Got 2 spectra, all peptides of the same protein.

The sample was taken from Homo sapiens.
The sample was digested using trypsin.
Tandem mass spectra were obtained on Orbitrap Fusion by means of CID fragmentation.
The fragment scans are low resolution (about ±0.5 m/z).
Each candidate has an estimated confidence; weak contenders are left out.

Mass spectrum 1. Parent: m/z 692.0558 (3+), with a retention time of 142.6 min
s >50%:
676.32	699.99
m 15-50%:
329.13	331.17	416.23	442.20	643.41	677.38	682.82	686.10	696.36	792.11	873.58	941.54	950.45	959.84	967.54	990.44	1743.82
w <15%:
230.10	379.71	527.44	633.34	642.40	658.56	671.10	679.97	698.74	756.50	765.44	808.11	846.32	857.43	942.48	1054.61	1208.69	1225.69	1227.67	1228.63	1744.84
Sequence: (+229.16)-VMTDLGSGPITLLTDRR - 99%
What each peak is: b1+ = 329.13; y2+ = 331.17; b2-H2O+ = 442.20; b11-H2O++ = 642.40; y12++ = 643.41; b4+ = 676.32; b4+ isotope = 677.38; precursor-H2O+++ = 686.10; b12-H2O++ = 698.74; y13++ = 699.99; y15++ = 808.11; b6+ = 846.32; y7-NH3+ = 857.43; y16++ = 873.58; b16-H2O++ = 941.54; b16++ = 950.45; b8+ = 990.44; b15+ = 1743.82; b15+ isotope = 1744.84

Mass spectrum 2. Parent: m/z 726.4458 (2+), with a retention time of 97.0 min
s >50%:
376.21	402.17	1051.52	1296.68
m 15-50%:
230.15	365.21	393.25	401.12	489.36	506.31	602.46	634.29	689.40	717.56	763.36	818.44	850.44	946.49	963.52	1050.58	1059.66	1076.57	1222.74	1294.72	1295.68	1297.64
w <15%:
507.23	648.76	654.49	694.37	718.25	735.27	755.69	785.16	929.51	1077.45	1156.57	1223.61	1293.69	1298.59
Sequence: (+229.16)-YLQESLLK(+229.16) - 99%
What each peak is: a1+ = 365.21; y1+ = 376.21; b1+ = 393.25; y2+ = 489.36; b2+ = 506.31; b2+ isotope = 507.23; y3+ = 602.46; b3+ = 634.29; y4+ = 689.40; precursor-H2O++ = 717.56; a4+ = 735.27; b4+ = 763.36; y5+ = 818.44; b5+ = 850.44; y6-NH3+ = 929.51; y6+ = 946.49; b6+ = 963.52; y7+ = 1059.66; b7+ = 1076.57; b7+ isotope = 1077.45

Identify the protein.
Laminin subunit alpha-1 (LAMA1, P25391).